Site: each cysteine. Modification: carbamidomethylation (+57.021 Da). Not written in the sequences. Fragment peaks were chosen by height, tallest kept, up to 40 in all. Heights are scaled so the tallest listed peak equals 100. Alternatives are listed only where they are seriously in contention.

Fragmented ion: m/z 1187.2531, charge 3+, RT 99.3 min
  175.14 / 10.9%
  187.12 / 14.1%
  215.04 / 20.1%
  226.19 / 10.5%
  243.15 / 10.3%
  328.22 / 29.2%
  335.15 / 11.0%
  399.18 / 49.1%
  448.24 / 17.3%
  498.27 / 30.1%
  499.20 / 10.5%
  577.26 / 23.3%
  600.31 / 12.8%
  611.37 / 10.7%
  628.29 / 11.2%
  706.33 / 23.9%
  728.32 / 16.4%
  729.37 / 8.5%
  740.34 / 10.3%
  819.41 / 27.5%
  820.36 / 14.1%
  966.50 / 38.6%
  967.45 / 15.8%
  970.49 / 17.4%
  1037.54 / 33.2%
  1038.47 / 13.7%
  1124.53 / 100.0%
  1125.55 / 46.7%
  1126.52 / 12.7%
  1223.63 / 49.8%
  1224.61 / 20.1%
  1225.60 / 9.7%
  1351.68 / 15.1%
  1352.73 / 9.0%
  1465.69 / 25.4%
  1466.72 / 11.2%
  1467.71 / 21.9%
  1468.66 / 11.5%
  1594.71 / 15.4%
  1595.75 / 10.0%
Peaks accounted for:
ion	m/z
y(1)	175.14
y(2)	335.15
y(3)	448.24
y(4)	577.26
y(5)	706.33
y(6)	819.41
y(7)	966.50
y(8)	1037.54
y(9)	1124.53
y(10)	1223.63
y(11)	1351.68
y(12)	1465.69
y(13)	1594.71
b(2)	215.04
b(3)	328.22
b(4)	399.18
b(5)	498.27
b(6)	611.37
b(7)	740.34
b(14)	1467.71
a(2)	187.12
b(5)+i	499.20
y(6)+i	820.36
y(7)+i	967.45
y(8)+i	1038.47
y(9)+i	1125.55
y(10)+i	1224.61
y(11)+i	1352.73
y(12)+i	1466.72
b(14)+i	1468.66
y(13)+i	1595.75
Interpretation: DVLAVIEKPTGSEQPAGCLENQVSAFLEEICR
Estimated confidence: secure, 99%
Modifications: only the fixed ones; Calculated monoisotopic mass: 3558.7334 Da; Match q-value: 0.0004; Precursor neutral mass: 3558.737 Da

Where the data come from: The peptides come from proteins digested with trypsin. How were the ions fragmented? By HCD. Fragments were measured at unit resolution, so match them within 0.5 m/z.